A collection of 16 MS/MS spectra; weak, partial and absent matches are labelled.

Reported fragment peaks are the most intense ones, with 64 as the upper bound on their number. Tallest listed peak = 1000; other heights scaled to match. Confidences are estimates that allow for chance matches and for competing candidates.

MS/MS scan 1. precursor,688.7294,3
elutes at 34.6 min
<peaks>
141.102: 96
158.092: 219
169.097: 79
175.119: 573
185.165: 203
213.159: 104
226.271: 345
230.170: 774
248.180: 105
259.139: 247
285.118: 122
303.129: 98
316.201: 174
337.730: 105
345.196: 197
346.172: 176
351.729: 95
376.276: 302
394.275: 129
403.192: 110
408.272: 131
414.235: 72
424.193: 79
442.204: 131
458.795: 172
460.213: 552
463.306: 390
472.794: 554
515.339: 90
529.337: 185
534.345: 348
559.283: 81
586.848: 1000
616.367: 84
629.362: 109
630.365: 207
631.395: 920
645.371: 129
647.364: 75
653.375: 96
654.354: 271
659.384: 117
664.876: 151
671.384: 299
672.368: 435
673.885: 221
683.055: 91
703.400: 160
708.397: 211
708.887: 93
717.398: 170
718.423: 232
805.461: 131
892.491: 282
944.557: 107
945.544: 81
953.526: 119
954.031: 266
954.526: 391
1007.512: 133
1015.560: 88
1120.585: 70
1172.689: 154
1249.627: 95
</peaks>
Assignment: [+229.1629]-DK[+229.1629]IELDSSSPASK[+229.1629]
Confidence: secure
Competing matches: none
Modified residues: a TMT 6/10/11-plex tag on the N-terminus, a TMT 6/10/11-plex tag on K2 and a TMT 6/10/11-plex tag on K13
Formula: C81[13C]12H157N18[15N]3O30
Order not fixed by the main ion series: none
Explained peaks: [(141.102, "int. PA-CO"), (169.097, "int. PA"), (230.170, "whole tag"), (316.201, "y4 2+"), (345.196, "b1"), (351.729, "b2 2+"), (376.276, "y1"), (408.272, "b3 2+"), (463.306, "y2"), (472.794, "b4 2+"), (529.337, "b5 2+"), (534.345, "y3"), (586.848, "b6 2+"), (630.365, "b7 2+"), (631.395, "y4"), (664.876, "b8-H2O 2+"), (673.885, "b8 2+"), (683.055, "precursor-NH3 3+"), (708.397, "b9-H2O 2+"), (708.887, "b9-NH3 2+"), (717.398, "b9 2+"), (718.423, "y5"), (805.461, "y6"), (892.491, "y7"), (1007.512, "y8"), (1172.689, "b6"), (1249.627, "y10")]

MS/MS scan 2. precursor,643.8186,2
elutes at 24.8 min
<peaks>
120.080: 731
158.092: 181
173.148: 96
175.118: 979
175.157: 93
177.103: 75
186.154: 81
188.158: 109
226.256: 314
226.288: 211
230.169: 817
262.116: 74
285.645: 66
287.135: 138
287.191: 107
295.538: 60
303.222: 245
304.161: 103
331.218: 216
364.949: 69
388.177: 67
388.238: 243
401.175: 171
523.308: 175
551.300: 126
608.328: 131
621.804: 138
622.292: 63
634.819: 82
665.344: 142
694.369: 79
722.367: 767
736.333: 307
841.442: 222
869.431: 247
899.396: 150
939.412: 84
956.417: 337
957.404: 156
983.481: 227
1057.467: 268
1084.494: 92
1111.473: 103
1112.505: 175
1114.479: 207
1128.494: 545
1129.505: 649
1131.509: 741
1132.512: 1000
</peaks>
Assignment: [+229.1629]-TGYGGGFNER
Confidence: secure
Competing matches: none
Modified residues: a TMT 6/10/11-plex tag on the N-terminus
Formula: C53[13C]4H84N15[15N]O18
Order not fixed by the main ion series: none
Explained peaks: [(120.080, "immonium F"), (158.092, "y1-NH3"), (175.118, "y1"), (230.169, "whole tag"), (262.116, "int. FN"), (287.135, "y2-NH3"), (303.222, "a1"), (304.161, "y2"), (331.218, "b1"), (388.238, "b2"), (401.175, "y3-NH3"), (523.308, "a3"), (551.300, "b3"), (608.328, "b4"), (622.292, "y5"), (665.344, "b5"), (694.369, "a6"), (722.367, "b6"), (736.333, "y7"), (841.442, "a7"), (869.431, "b7"), (899.396, "y8"), (956.417, "y9"), (983.481, "b8")]

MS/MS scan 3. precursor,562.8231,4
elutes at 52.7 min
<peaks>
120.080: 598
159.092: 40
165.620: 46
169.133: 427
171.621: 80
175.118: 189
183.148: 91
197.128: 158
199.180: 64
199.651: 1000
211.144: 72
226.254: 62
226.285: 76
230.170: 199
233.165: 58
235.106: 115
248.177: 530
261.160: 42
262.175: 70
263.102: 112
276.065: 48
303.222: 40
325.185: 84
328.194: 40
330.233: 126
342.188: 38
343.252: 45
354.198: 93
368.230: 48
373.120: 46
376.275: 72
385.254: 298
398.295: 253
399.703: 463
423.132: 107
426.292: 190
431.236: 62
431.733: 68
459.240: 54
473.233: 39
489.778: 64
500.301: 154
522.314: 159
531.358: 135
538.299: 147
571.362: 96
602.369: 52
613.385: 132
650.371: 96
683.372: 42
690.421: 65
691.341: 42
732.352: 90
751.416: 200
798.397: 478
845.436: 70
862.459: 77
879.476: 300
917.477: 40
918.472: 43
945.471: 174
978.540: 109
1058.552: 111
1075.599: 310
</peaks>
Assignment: [+229.1629]-AAQLVQLQGPDAHGVFLVR
Confidence: uncertain
Competing matches: none
Explained peaks: [(120.080, "immonium F"), (175.118, "y1"), (230.170, "whole tag"), (500.301, "b3"), (613.385, "b4"), (690.421, "y6")]

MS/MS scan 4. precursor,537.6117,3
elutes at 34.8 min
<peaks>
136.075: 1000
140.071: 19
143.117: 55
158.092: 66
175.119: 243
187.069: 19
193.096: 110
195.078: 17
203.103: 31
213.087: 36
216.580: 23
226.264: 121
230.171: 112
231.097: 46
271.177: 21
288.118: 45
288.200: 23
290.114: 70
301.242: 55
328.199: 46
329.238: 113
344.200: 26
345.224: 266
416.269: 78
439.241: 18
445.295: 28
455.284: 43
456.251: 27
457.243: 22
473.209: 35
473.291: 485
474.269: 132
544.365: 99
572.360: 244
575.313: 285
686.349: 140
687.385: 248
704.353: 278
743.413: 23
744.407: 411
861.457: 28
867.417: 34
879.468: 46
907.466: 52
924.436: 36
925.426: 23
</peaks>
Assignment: [+229.1629]-VSGVDGYETEGIR
Confidence: secure
Competing matches: none
Modified residues: a TMT 6/10/11-plex tag on the N-terminus
Formula: C66[13C]4H112N17[15N]O25
Order not fixed by the main ion series: none
Explained peaks: [(136.075, "immonium Y"), (158.092, "y1-NH3"), (175.119, "y1"), (187.069, "int. EG"), (203.103, "int. ET-CO"), (213.087, "int. ET-H2O"), (230.171, "whole tag"), (231.097, "int. ET"), (271.177, "y2-NH3"), (288.118, "int. TEG"), (288.200, "y2"), (301.242, "a1"), (328.199, "y3-NH3"), (329.238, "b1"), (345.224, "y3"), (416.269, "b2"), (445.295, "a3"), (455.284, "b3-H2O"), (456.251, "y4-H2O"), (457.243, "y4-NH3"), (473.291, "b3"), (474.269, "y4"), (544.365, "a4"), (572.360, "b4"), (575.313, "y5"), (686.349, "y6-H2O"), (687.385, "b5"), (704.353, "y6"), (744.407, "b6"), (867.417, "y7"), (907.466, "b7"), (924.436, "y8")]

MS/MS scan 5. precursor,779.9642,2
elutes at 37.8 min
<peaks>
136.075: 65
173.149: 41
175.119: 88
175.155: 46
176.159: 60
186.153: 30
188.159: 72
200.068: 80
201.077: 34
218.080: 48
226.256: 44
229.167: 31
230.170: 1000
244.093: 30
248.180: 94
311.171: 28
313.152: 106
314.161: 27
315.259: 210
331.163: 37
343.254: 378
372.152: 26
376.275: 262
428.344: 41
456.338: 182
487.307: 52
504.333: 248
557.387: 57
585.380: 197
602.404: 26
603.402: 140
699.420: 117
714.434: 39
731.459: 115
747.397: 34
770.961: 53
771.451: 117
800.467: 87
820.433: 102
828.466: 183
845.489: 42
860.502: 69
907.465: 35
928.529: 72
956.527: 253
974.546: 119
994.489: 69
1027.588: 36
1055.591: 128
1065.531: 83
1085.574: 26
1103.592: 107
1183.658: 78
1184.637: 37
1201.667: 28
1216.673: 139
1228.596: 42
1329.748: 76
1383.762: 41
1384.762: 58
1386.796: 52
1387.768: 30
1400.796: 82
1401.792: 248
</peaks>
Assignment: [+229.1629]-LLENEQVQK[+229.1629]
Confidence: secure
Competing matches: none
Modified residues: a TMT 6/10/11-plex tag on the N-terminus and a TMT 6/10/11-plex tag on K9
Formula: C63[13C]8H121N15[15N]2O21
Order not fixed by the main ion series: none
Explained peaks: [(230.170, "whole tag"), (244.093, "int. EN"), (315.259, "a1"), (343.254, "b1"), (372.152, "int. NEQ"), (376.275, "y1"), (428.344, "a2"), (456.338, "b2"), (487.307, "y2-NH3"), (504.333, "y2"), (557.387, "a3"), (585.380, "b3"), (603.402, "y3"), (699.420, "b4"), (714.434, "y4-NH3"), (731.459, "y4"), (770.961, "precursor-H2O 2+"), (771.451, "precursor-NH3 2+"), (800.467, "a5"), (828.466, "b5"), (860.502, "y5"), (928.529, "a6"), (956.527, "b6"), (974.546, "y6"), (1055.591, "b7"), (1085.574, "y7-H2O"), (1103.592, "y7"), (1183.658, "b8"), (1216.673, "y8")]

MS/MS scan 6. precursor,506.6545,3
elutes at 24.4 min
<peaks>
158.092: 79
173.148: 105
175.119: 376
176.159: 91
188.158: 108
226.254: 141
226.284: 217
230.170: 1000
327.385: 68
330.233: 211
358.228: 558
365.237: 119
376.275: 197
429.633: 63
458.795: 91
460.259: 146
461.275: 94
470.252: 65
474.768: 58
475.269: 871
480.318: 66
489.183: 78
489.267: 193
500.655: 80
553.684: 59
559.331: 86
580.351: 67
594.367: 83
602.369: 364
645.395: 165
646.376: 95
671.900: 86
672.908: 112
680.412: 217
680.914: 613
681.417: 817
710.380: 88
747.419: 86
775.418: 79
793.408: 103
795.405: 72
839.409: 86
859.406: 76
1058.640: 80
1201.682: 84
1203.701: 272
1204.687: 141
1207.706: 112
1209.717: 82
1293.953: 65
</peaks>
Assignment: [+229.1629]-TEVK[+229.1629]PEK[+229.1629]
Confidence: probable
Competing matches: none
Modified residues: a TMT 6/10/11-plex tag on the N-terminus, a TMT 6/10/11-plex tag on K4 and a TMT 6/10/11-plex tag on K7
Formula: C60[13C]12H123N12[15N]3O19
Order not fixed by the main ion series: P5-E6
Explained peaks: [(230.170, "whole tag"), (376.275, "y1"), (458.795, "b4 2+"), (460.259, "b2"), (480.318, "y4 2+"), (500.655, "precursor-H2O 3+"), (559.331, "b3"), (594.367, "y6 2+"), (602.369, "y3")]

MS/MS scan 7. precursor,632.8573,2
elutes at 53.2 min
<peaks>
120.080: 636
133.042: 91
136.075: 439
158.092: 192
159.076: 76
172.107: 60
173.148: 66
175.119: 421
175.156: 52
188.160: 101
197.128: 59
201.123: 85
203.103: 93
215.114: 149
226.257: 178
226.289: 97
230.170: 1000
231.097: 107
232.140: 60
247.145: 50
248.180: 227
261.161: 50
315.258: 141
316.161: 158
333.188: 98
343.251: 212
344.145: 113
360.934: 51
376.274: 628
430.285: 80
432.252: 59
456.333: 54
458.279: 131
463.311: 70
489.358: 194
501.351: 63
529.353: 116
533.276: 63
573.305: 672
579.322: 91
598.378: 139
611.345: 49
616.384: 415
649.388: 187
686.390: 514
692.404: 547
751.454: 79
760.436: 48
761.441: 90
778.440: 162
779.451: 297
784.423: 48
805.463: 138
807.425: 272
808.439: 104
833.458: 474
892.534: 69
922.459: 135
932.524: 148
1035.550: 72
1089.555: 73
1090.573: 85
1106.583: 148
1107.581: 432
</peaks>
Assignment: [+229.1629]-LDDLFVTGR
Confidence: secure
Competing matches: none
Modified residues: a TMT 6/10/11-plex tag on the N-terminus
Formula: C54[13C]4H94N13[15N]O17
Order not fixed by the main ion series: none
Explained peaks: [(120.080, "immonium F"), (158.092, "y1-NH3"), (159.076, "int. TG"), (175.119, "y1"), (201.123, "int. VT"), (215.114, "y2-NH3"), (230.170, "whole tag"), (232.140, "y2"), (315.258, "a1"), (316.161, "y3-NH3"), (333.188, "y3"), (343.251, "b1"), (344.145, "int. DDL"), (430.285, "a2"), (432.252, "y4"), (458.279, "b2"), (573.305, "b3"), (579.322, "y5"), (686.390, "b4"), (692.404, "y6"), (805.463, "a5"), (807.425, "y7"), (833.458, "b5"), (922.459, "y8"), (932.524, "b6")]

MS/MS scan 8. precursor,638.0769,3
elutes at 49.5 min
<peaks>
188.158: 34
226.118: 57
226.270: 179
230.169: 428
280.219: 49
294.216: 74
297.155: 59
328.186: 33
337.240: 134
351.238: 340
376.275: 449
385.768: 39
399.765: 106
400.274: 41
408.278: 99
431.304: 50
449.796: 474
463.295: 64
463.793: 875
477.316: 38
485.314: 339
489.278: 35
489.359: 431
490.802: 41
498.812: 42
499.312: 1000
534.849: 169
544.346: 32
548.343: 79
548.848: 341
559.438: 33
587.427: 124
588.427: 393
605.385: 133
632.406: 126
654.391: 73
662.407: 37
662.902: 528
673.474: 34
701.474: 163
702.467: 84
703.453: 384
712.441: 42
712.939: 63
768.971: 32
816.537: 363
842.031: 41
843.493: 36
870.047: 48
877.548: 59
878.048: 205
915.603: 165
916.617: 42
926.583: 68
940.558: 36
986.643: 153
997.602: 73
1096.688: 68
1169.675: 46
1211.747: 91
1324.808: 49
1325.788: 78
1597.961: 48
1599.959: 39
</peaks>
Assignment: [+229.1629]-K[+229.1629]NPQAVLDVLK[+229.1629]
Confidence: secure
Competing matches: none
Modified residues: a TMT 6/10/11-plex tag on the N-terminus, a TMT 6/10/11-plex tag on K1 and a TMT 6/10/11-plex tag on K11
Formula: C79[13C]12H157N18[15N]3O22
Order not fixed by the main ion series: none
Explained peaks: [(226.118, "int. PQ"), (230.169, "whole tag"), (294.216, "b1 2+"), (297.155, "int. PQA"), (328.186, "int. VLD"), (351.238, "b2 2+"), (376.275, "y1"), (399.765, "b3 2+"), (449.796, "y6-NH3 2+"), (463.793, "b4 2+"), (485.314, "y7-NH3 2+"), (489.359, "y2"), (490.802, "b5-NH3 2+"), (499.312, "b5 2+"), (548.848, "b6 2+"), (559.438, "a1"), (587.427, "b1"), (588.427, "y3"), (605.385, "b7 2+"), (632.406, "precursor-NH3 3+"), (654.391, "b8-NH3 2+"), (662.902, "b8 2+"), (673.474, "a2"), (701.474, "b2"), (703.453, "y4"), (712.441, "b9 2+"), (712.939, "b9 2+ 13C"), (768.971, "b10 2+"), (816.537, "y5"), (915.603, "y6"), (926.583, "b4"), (986.643, "y7"), (997.602, "b5"), (1096.688, "b6"), (1211.747, "y9"), (1324.808, "b8"), (1325.788, "y10")]

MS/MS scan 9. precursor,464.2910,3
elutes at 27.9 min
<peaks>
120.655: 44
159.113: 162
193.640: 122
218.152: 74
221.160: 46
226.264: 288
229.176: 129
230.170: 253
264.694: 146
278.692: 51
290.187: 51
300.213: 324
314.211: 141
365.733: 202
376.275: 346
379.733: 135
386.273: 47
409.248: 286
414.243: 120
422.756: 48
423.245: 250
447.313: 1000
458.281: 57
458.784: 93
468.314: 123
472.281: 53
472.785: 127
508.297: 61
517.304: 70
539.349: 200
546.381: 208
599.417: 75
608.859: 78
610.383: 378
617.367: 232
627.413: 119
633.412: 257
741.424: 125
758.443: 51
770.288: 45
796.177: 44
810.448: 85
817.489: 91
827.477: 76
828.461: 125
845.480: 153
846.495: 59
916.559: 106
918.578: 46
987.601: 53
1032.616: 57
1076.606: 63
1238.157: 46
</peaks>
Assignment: [+229.1629]-RVAAMSVAK[+229.1629]
Confidence: secure
Competing matches: none
Modified residues: a TMT 6/10/11-plex tag on the N-terminus and a TMT 6/10/11-plex tag on K9
Formula: C55[13C]8H113N15[15N]2O15S
Order not fixed by the main ion series: V2-A3
Explained peaks: [(193.640, "b1 2+"), (230.170, "whole tag"), (278.692, "b3 2+"), (314.211, "b4 2+"), (376.275, "y1"), (379.733, "b5 2+"), (386.273, "b1"), (409.248, "y6-H2O 2+"), (414.243, "b6-H2O 2+"), (423.245, "b6 2+"), (447.313, "y2"), (458.281, "precursor-H2O 3+"), (468.314, "b2-NH3"), (472.785, "b7 2+"), (508.297, "b8 2+"), (539.349, "b3-NH3"), (546.381, "y3"), (599.417, "a4"), (610.383, "b4-NH3"), (627.413, "b4"), (633.412, "y4"), (741.424, "b5-NH3"), (758.443, "b5"), (817.489, "y6-H2O"), (827.477, "b6-H2O"), (828.461, "b6-NH3"), (845.480, "b6"), (987.601, "y8-H2O")]

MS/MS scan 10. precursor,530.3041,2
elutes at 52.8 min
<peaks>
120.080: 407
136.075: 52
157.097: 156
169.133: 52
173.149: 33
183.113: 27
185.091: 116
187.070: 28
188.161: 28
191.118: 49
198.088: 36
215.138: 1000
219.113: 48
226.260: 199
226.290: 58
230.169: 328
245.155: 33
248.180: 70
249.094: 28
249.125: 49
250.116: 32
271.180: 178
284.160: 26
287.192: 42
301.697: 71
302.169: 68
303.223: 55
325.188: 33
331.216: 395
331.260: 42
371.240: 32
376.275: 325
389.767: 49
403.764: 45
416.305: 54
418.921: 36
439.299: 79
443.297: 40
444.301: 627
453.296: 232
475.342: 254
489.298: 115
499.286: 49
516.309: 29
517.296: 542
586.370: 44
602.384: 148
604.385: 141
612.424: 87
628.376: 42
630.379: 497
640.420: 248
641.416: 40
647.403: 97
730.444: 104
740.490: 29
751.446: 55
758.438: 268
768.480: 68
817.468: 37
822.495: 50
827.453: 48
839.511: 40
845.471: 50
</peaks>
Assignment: [+229.1629]-TWLQSPV
Confidence: probable
Competing matches: none
Modified residues: a TMT 6/10/11-plex tag on the N-terminus
Formula: C47[13C]4H79N10[15N]O13
Order not fixed by the main ion series: P6-V7
Explained peaks: [(215.138, "y2"), (230.169, "whole tag"), (284.160, "y3-H2O"), (302.169, "y3"), (303.223, "a1"), (331.216, "b1"), (489.298, "a2"), (499.286, "b2-H2O"), (517.296, "b2"), (602.384, "a3"), (630.379, "b3"), (730.444, "a4"), (758.438, "b4"), (827.453, "b5-H2O"), (845.471, "b5")]

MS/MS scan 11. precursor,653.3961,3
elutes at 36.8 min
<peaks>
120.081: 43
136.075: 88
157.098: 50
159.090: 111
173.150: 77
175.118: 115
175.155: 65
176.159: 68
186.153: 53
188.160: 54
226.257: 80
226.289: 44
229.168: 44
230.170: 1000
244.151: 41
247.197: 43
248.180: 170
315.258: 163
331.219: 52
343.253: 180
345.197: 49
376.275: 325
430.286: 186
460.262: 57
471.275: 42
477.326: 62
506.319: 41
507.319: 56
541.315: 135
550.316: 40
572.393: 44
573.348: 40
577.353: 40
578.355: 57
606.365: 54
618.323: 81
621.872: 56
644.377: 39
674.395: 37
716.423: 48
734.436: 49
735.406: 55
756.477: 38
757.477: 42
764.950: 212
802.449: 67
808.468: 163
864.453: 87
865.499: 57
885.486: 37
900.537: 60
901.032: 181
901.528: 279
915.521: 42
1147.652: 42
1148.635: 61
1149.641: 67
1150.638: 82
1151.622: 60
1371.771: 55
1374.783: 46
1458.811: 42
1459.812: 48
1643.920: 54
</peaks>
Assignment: [+229.1629]-ISPPIK[+229.1629]EEETK[+229.1629]
Confidence: secure
Competing matches: none
Modified residues: a TMT 6/10/11-plex tag on the N-terminus, a TMT 6/10/11-plex tag on K6 and a TMT 6/10/11-plex tag on K11
Formula: C80[13C]12H155N16[15N]3O26
Order not fixed by the main ion series: P4-K6
Explained peaks: [(230.170, "whole tag"), (315.258, "a1"), (343.253, "b1"), (376.275, "y1"), (430.286, "b2"), (477.326, "y2"), (606.365, "y3"), (716.423, "y8 2+"), (735.406, "y4"), (764.950, "y9 2+"), (808.468, "y10 2+"), (864.453, "y5")]

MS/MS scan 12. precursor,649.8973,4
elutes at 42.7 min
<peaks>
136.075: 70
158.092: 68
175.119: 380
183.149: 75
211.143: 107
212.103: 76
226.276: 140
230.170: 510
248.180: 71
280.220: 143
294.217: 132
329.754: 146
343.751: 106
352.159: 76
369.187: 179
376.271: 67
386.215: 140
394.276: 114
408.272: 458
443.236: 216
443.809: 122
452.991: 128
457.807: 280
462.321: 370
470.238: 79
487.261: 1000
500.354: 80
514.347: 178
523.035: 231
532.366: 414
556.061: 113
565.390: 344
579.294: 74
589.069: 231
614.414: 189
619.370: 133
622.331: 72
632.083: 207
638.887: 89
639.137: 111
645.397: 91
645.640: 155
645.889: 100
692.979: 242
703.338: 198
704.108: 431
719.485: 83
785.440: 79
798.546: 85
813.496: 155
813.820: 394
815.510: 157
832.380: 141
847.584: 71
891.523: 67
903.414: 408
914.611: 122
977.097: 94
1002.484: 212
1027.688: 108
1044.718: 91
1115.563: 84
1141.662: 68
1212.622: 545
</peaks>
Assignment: [+229.1629]-K[+229.1629]VEVIK[+229.1629]PLVAETDTPNR
Confidence: secure
Competing matches: none
Modified residues: a TMT 6/10/11-plex tag on the N-terminus, a TMT 6/10/11-plex tag on K1 and a TMT 6/10/11-plex tag on K6
Formula: C108[13C]12H205N26[15N]3O33
Order not fixed by the main ion series: T12-D13, P15-N16
Explained peaks: [(158.092, "y1-NH3"), (175.119, "y1"), (183.149, "int. PL-CO"), (211.143, "int. PL"), (212.103, "int. PN"), (230.170, "whole tag"), (294.217, "b1 2+"), (343.751, "b2 2+"), (369.187, "y3-NH3"), (386.215, "y3"), (408.272, "b3 2+"), (457.807, "b4 2+"), (462.321, "b6 3+"), (470.238, "y4-NH3"), (487.261, "y4"), (514.347, "b5 2+"), (532.366, "b8 3+"), (565.390, "b9 3+"), (589.069, "b10 3+"), (632.083, "b11 3+"), (645.397, "precursor-H2O 4+"), (645.640, "precursor-NH3 4+"), (645.889, "precursor-NH3 4+ 13C"), (692.979, "b6 2+"), (703.338, "y6"), (704.108, "b13 3+"), (785.440, "y12 2+"), (832.380, "y7"), (847.584, "b9 2+"), (891.523, "y14 2+"), (903.414, "y8"), (914.611, "b4"), (1002.484, "y9"), (1027.688, "b5"), (1115.563, "y10"), (1212.622, "y11")]

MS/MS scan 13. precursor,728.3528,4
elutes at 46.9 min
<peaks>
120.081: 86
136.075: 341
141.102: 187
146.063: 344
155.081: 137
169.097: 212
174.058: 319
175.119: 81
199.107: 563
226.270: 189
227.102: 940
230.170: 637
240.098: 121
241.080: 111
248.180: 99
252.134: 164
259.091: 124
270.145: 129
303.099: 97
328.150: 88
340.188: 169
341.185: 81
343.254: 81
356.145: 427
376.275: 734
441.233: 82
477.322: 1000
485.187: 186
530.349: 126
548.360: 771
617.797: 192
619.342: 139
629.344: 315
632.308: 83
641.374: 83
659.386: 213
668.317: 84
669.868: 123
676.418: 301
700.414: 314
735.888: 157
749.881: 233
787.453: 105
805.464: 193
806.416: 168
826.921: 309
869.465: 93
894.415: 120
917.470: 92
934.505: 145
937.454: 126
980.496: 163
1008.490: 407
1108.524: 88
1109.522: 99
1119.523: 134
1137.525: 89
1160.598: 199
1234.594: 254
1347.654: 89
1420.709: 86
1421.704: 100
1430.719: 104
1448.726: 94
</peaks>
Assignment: [+42.0106]-MEPATAPRPDMAPELTPEEEQATK[+229.1629]
Confidence: probable
Competing matches: none
Modified residues: acetylation on the N-terminus and a TMT 6/10/11-plex tag on K24
Formula: C121[13C]4H201N30[15N]O44S2
Order not fixed by the main ion series: P3-T16, P17-E18
Explained peaks: [(146.063, "a1"), (174.058, "b1"), (230.170, "whole tag"), (252.134, "int. PAT-H2O"), (270.145, "int. PAT"), (303.099, "b2"), (328.150, "int. TPE"), (340.188, "int. PEL"), (356.145, "int. PEE"), (376.275, "y1"), (441.233, "int. PELT"), (477.322, "y2"), (485.187, "int. PEEE"), (530.349, "y3-H2O"), (548.360, "y3"), (659.386, "y4-NH3"), (668.317, "int. PRPDMA"), (676.418, "y4"), (787.453, "y5-H2O"), (805.464, "y5"), (917.470, "y6-NH3"), (934.505, "y6"), (1160.598, "y8")]

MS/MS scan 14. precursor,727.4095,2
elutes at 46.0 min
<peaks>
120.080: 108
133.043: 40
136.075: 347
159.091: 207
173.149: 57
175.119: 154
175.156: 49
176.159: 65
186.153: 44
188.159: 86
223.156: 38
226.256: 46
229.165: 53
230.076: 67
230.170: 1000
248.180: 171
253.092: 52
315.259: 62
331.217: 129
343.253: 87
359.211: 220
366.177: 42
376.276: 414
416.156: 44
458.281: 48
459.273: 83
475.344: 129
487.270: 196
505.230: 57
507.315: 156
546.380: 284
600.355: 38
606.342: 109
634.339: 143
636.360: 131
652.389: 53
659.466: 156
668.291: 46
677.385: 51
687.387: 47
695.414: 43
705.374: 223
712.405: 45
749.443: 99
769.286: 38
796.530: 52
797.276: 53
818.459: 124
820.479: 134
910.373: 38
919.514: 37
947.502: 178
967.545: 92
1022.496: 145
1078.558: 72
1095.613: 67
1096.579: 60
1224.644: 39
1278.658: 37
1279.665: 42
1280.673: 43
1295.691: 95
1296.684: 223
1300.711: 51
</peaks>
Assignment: [+229.1629]-EQFALEMK[+229.1629]
Confidence: secure
Competing matches: none
Modified residues: a TMT 6/10/11-plex tag on the N-terminus and a TMT 6/10/11-plex tag on K8
Formula: C60[13C]8H110N12[15N]2O18S
Order not fixed by the main ion series: none
Explained peaks: [(120.080, "immonium F"), (230.170, "whole tag"), (331.217, "a1"), (359.211, "b1"), (376.276, "y1"), (459.273, "a2"), (487.270, "b2"), (507.315, "y2"), (606.342, "a3"), (634.339, "b3"), (636.360, "y3"), (677.385, "a4"), (705.374, "b4"), (749.443, "y4"), (818.459, "b5"), (820.479, "y5"), (947.502, "b6"), (967.545, "y6"), (1095.613, "y7")]

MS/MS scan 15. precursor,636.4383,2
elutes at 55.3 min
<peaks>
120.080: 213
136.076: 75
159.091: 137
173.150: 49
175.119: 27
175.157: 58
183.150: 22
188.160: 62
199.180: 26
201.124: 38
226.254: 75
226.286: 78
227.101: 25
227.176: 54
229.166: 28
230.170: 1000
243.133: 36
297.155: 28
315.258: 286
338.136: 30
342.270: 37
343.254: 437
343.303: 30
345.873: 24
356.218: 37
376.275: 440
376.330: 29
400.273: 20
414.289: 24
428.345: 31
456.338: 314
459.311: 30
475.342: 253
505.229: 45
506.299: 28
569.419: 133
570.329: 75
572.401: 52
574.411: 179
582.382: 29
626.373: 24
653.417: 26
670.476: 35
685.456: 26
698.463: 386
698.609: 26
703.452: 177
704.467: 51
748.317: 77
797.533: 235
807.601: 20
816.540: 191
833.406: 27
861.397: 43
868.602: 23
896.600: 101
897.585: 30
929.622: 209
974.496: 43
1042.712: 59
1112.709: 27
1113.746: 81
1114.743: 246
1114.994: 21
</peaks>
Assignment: [+229.1629]-ILLEVVK[+229.1629]
Confidence: uncertain
Competing matches: [+229.1629]-LLLEVVK[+229.1629] [uncertain]
The I/L forms fit the peaks equally well.
Explained peaks (first sequence): [(199.180, "int. LL-CO"), (227.176, "int. LL"), (230.170, "whole tag"), (243.133, "int. LE"), (315.258, "a1"), (343.254, "b1"), (356.218, "int. LLE"), (376.275, "y1"), (428.345, "a2"), (456.338, "b2"), (475.342, "y2"), (569.419, "b3"), (574.411, "y3"), (698.463, "b4"), (703.452, "y4"), (797.533, "b5"), (816.540, "y5"), (868.602, "a6"), (896.600, "b6"), (929.622, "y6")]

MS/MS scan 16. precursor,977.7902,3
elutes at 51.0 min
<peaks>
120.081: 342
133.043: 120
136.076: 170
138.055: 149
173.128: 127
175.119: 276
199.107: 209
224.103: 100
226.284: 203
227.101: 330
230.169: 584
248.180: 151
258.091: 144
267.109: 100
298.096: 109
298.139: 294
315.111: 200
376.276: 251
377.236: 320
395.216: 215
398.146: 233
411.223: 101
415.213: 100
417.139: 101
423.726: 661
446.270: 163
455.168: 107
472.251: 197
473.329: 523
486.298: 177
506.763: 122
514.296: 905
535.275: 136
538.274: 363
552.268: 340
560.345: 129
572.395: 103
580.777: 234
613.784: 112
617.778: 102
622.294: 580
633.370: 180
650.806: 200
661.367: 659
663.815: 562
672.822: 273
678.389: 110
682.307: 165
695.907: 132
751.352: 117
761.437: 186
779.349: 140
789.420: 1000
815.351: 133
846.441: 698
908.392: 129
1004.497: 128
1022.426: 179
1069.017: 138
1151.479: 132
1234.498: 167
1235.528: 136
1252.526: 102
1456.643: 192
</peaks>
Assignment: [+229.1629]-FHFQGPC[+57.0215]GTTLPEALAC[+57.0215]HENETVS
Confidence: probable
Competing matches: none
Modified residues: a TMT 6/10/11-plex tag on the N-terminus, carbamidomethylation on C7 and carbamidomethylation on C17
Formula: C124[13C]4H192N33[15N]O41S2
Order not fixed by the main ion series: T9-L11, P12-C17, H18-S24
Explained peaks: [(120.081, "immonium F"), (133.043, "immonium C(cam)"), (199.107, "int. PE-CO"), (227.101, "int. PE"), (230.169, "whole tag"), (258.091, "int. PC[+57.0215]"), (267.109, "int. HE"), (298.096, "int. C[+57.0215]H"), (298.139, "int. PEA"), (315.111, "int. GPC[+57.0215]"), (377.236, "b1"), (395.216, "b4 2+"), (411.223, "int. LPEA"), (415.213, "b5-NH3 2+"), (423.726, "b5 2+"), (472.251, "b6 2+"), (486.298, "a2"), (514.296, "b2"), (552.268, "b7 2+"), (580.777, "b8 2+"), (622.294, "b9-H2O 2+"), (633.370, "a3"), (661.367, "b3"), (672.822, "b10-H2O 2+"), (789.420, "b4"), (815.351, "y7"), (846.441, "b5"), (1456.643, "y13")]

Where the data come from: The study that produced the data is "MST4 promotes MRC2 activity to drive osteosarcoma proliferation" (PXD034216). The sample was sourced from Homo sapiens. Conditions of this sample: strain: SaOS-2; material: osteosarcoma cells; tmt mix: MST4 overexpression and empty vector control, three replicates each. The protease here was trypsin. MS2 spectra: HCD, acquired on Orbitrap Fusion.